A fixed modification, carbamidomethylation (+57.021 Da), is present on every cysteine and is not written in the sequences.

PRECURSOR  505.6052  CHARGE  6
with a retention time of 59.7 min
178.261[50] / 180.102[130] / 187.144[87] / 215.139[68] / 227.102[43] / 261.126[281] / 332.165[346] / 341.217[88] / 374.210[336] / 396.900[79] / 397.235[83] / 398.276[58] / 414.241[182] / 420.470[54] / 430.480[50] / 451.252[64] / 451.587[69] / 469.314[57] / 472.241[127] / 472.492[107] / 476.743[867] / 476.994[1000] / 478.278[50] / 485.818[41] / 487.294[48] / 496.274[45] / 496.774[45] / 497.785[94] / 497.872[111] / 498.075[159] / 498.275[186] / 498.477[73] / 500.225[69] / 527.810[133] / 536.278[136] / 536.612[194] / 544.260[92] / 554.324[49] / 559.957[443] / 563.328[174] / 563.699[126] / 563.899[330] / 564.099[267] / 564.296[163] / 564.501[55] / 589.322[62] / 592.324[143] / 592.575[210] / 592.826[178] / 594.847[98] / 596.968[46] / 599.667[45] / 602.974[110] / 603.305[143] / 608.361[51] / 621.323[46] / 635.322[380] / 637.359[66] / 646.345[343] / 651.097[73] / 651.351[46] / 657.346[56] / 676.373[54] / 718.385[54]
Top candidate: TLDVDLKAVVAPEAIESAAKKTDARKEC
Probability: 0.75
Alternative assignments: none of these (0.25)
Peak assignments: 559.957 y15³⁺, 635.322 y17³⁺, 332.165 y5²⁺, 536.612 y14³⁺ M+1, 563.328 b11²⁺, 603.305 y16³⁺ M+1, 536.278 y14³⁺, 527.810 b10²⁺, 602.974 y16³⁺, 544.260 b5, 341.217 int. AVVA, 187.144 a2, 215.139 b2, 398.276 int. KAVV, 657.346 b6, 676.373 b13²⁺, 478.278 b9²⁺, 554.324 b11-H2O²⁺

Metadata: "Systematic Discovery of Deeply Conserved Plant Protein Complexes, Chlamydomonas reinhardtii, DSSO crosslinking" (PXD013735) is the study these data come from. Origin (species): Chlamydomonas reinhardtii. Co-fractionation and crosslinking mass spectrometry to discover conserved protein complexes in Chlamydomonas reinhardtii. A native cell extract was separated by size exclusion chromatography. Each fraction was crosslinked with DSSO and digested with trypsin or chymotrypsin, and each digest was run twice. Recorded for this sample: run type: fraction series; strain: UTEX 90; material: whole-cell native extract; treatment: DSSO crosslinking (0.5 mM, 1 hour); extract: size exclusion chromatography fraction of native extract; fraction: SEC fraction 6. Digestion protease: chymotrypsin. MS instrument: Orbitrap Fusion Lumos | fragmentation: CID.